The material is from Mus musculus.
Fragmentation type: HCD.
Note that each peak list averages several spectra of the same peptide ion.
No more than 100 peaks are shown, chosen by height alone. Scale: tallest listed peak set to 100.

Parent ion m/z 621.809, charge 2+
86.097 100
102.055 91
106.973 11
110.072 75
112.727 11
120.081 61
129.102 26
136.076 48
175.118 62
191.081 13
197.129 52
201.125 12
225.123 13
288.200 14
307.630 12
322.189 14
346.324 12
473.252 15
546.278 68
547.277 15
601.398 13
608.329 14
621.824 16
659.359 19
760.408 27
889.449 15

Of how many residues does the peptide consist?
Number of residues: 10.

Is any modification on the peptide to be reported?
Yes, list cyclisation to pyroglutamate on Q1.

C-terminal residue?
R (arginine).

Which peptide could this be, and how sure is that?
  Q[-17.0265]IEETLSHFR: 99%

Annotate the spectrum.
175.12  y1
322.19  y2
546.28  y4
659.36  y5
760.41  y6
889.45  y7
225.12  b2
197.13  a2
201.13  int. LS
86.10  imm. L/I
102.06  imm. E
110.07  imm. H
120.08  imm. F
547.28  y4 M+1

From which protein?
Hexokinase-1 (Hk1, P17710), residues 525 to 534.

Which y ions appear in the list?
y1, y2, y4, y5, y6 and y7.

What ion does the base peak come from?
Identity of m/z 86.097: imm. L/I - the immonium ion of leucine or isoleucine.

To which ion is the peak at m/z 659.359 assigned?
m/z 659.359 is due to y5, that is, the last 5 residues (LSHFR), charge 1+.